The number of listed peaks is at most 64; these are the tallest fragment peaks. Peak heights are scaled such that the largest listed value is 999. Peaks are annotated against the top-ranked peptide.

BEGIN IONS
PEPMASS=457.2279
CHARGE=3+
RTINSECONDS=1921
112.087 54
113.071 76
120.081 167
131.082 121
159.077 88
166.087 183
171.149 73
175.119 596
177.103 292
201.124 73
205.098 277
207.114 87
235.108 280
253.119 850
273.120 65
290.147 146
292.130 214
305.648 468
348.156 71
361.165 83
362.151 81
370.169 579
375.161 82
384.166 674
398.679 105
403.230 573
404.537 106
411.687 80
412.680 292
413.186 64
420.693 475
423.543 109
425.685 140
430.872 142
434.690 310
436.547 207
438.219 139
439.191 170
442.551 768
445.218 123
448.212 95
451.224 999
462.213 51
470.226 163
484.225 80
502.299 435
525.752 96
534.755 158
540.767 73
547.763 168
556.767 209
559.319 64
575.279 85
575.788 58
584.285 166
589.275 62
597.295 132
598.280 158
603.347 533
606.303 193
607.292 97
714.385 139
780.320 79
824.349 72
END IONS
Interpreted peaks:
175.119 → y1
290.147 → y2
403.230 → y3
502.299 → y4
603.347 → y5
556.767 → y10 2+
606.303 → y11 2+
404.537 → y11 3+
438.219 → y12 3+
159.077 → b2
273.120 → y2-NH3
547.763 → y10-H2O 2+
597.295 → y11-H2O 2+
131.082 → a2
451.224 → prec-H2O 3+
112.087 → Imm-R-NH3
Best match: GTVGSVVETVIDR with a calcium ion in place of two protons (+37.947 Da) (unlocalised)
ID confidence: good
Runners-up: n/a
Source protein: Methyl-coenzyme M reductase subunit beta (mcrB, Q6LWZ9) | Position in protein: 262-274

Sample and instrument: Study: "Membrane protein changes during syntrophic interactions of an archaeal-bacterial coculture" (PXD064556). Species listed for the study: Nitratidesulfovibrio vulgaris str. Hildenborough and Methanococcus maripaludis S2. Recorded for this sample: treatment: monoculture; material: whole cells; medium: CCMA medium, anaerobic, 37 °C; time: stationary phase. The digestion used trypsin. Instrument: Orbitrap Exploris 480; fragmentation: HCD.